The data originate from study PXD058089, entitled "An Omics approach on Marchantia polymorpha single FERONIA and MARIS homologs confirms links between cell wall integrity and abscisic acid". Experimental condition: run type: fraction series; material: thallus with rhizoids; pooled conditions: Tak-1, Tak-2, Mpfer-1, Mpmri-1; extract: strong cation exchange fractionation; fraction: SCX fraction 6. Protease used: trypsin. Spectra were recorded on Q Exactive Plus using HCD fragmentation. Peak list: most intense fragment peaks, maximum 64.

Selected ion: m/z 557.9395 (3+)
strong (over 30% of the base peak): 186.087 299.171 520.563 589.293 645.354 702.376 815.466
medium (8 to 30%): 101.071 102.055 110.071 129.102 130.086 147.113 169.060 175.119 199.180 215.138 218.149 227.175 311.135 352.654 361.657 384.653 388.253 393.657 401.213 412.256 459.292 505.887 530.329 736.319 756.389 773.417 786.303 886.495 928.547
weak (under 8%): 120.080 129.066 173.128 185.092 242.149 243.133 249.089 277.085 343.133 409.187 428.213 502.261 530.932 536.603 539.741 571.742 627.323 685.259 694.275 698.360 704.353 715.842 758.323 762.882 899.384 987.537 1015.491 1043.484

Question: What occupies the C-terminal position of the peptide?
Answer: Residue: lysine (K).

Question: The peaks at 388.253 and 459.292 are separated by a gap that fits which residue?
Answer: The residue matching the gap of 71.039 is alanine (A), residue mass 71.037.

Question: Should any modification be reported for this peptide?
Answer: Modified: yes (oxidation on M1).

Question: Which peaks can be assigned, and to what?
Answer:
* 101.071 = immonium Q
* 102.055 = immonium E
* 110.071 = immonium H
* 129.102 = y(1)-18
* 130.086 = y(1)-17
* 147.113 = y(1)
* 218.149 = y(2)
* 242.149 = internal-AGL
* 249.089 = a(2)
* 277.085 = b(2)
* 343.133 = b(6)^2
* 384.653 = b(7)-18^2
* 388.253 = y(4)
* 393.657 = b(7)^2
* 428.213 = internal-LQDA
* 459.292 = y(5)
* 530.329 = y(6)
* 536.603 = parent-64^3
* 571.742 = b(10)^2
* 627.323 = y(12)^2
* 645.354 = y(7)
* 685.259 = b(6)
* 698.360 = y(14)^2
* 756.389 = y(8)-17
* 762.882 = y(15)^2
* 773.417 = y(8)
* 786.303 = b(7)
* 886.495 = y(9)
* 899.384 = b(8)
* 987.537 = y(10)

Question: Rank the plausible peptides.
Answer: M(ox)EAAHETLQDAAGLAK (confidence 99%)
Probably co-isolated: GQIIISTPER (2+), giving y(1) 175.119, b(2) 186.087, b(3) 299.171, y(3) 401.213, b(4) 412.256, y(4) 502.261, y(5) 589.293, y(6) 702.376, y(8) 928.547